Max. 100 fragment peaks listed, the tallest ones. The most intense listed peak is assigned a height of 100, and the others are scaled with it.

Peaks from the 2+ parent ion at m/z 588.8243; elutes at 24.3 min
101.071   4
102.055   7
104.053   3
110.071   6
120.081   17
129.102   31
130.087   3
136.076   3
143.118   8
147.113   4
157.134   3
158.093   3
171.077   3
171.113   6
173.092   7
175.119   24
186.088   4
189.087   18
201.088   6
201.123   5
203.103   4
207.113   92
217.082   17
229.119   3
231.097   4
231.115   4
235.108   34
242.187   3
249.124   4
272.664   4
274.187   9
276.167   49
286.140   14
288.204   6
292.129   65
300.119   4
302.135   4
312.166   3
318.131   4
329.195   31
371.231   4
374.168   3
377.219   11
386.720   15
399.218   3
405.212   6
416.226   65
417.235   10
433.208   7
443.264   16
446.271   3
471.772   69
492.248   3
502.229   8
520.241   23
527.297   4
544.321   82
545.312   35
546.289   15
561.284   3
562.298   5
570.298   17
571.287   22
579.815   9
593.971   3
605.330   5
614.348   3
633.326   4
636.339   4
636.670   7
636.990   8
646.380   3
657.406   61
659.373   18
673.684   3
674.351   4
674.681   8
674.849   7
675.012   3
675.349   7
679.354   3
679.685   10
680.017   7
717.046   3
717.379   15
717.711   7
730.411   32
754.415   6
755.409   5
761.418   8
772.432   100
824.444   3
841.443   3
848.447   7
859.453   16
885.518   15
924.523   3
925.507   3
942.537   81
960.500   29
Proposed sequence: SFGLDIKSPGR
ID confidence: 0.99
Modifications: none | Chemical formula: C52H85N15O16 | Precursor error: +3.5 ppm | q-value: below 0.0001 | Protein: Peptidase M43 pregnancy-associated plasma-A domain-containing protein (Amuc_1119, B2UR60) | Organism: Akkermansia muciniphila | Observed mass: 1175.634 Da
Peak identities: 120.081: immonium F; 143.118: internal GL-CO; 158.093: y1-NH3; 171.113: internal GL; 175.119: y1; 201.123: internal LD-CO; 207.113: a2; 229.119: internal LD; 235.108: b2; 242.187: internal IK; 272.664: y5^2; 286.140: internal GLD; 292.129: b3; 312.166: y3-NH3; 329.195: y3; 377.219: a4; 386.720: y7^2; 405.212: b4; 416.226: y4; 433.208: internal FGLD; 443.264: y8^2; 471.772: y9^2; 492.248: a5; 502.229: b5-H2O; 520.241: b5; 527.297: y5-NH3; 544.321: y5; 545.312: y10^2; 579.815: parent-H2O^2; 605.330: a6; 633.326: b6; 657.406: y6; 754.415: y7-H2O; 755.409: y7-NH3; 761.418: b7; 772.432: y7; 848.447: b8; 885.518: y8; 924.523: y9-H2O; 925.507: y9-NH3; 942.537: y9
Probable co-eluting peptide: SETEALEELR, 2+, precursor 588.79. Ions: 217.082: b2; 288.204: y2; 318.131: b3; 546.289: y4; 659.373: y5; 730.411: y6; 859.453: y7; 960.500: y8

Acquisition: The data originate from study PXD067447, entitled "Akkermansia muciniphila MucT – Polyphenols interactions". Sampled organism(s): Akkermansia muciniphila ATCC BAA-835. The sample: strain: MucT (ATCC BAA-835); material: cells; medium: basal medium; treatment: vehicle control; time: 21 h. Protein cleavage by trypsin. Fragment spectra were generated by HCD and measured on Orbitrap Exploris 480.